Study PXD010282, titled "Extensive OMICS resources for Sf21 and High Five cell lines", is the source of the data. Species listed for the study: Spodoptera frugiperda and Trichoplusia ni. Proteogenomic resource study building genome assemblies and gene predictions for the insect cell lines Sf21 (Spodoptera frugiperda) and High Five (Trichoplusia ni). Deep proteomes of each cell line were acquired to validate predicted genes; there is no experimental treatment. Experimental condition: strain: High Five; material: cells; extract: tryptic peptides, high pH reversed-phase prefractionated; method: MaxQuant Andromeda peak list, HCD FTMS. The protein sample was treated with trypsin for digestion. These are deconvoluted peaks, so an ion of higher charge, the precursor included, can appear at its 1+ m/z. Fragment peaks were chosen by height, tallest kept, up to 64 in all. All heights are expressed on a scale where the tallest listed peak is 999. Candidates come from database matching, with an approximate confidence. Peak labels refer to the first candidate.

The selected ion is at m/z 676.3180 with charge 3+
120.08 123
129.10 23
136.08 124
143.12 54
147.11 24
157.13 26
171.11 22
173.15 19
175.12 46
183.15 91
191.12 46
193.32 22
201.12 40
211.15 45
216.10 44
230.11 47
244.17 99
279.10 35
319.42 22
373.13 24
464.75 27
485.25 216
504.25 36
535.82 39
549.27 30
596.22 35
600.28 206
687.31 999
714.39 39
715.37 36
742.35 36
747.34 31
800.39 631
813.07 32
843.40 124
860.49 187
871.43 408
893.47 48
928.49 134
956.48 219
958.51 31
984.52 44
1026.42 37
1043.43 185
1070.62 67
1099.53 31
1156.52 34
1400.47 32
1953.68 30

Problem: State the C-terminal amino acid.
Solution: Residue: arginine (R).

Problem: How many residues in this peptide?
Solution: Peptide length = 17 residues.

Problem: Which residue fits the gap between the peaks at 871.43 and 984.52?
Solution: The residue mass of leucine or isoleucine (L/I) is 113.08, which matches the gap of 113.09.

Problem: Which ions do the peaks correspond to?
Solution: y5+ (687.31) | y6+ (800.39) | y7+ (871.43) | y3+ (485.25) | y4+ (600.28) | b9+ (1043.43) | imm. Y (136.08) | imm. F (120.08) | int. TQ (230.11) | a2+ (191.12) | y1+ (175.12) | y8+ (984.52) | int. IS (201.12) | int. YD (279.10) | b10+ (1156.52) | b7-H2O+ (747.34) | y9+ (1099.53) | b5+ (549.27)

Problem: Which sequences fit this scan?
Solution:
1. AFTQTSEYDLAISDYFR, probability 0.99

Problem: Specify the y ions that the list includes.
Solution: y1, y3, y4, y5, y6, y7, y8 and y9.

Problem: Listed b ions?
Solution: b5, b9 and b10.

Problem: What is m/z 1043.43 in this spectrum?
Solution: The peak at m/z 1043.43 is the ion b9+, which here means the first 9 residues (AFTQTSEYD), charge 1+.

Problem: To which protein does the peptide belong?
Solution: Bifunctional purine biosynthesis protein ATIC (LOC113500912, A0A7E5WBW0, Trichoplusia ni), residues 179 to 195.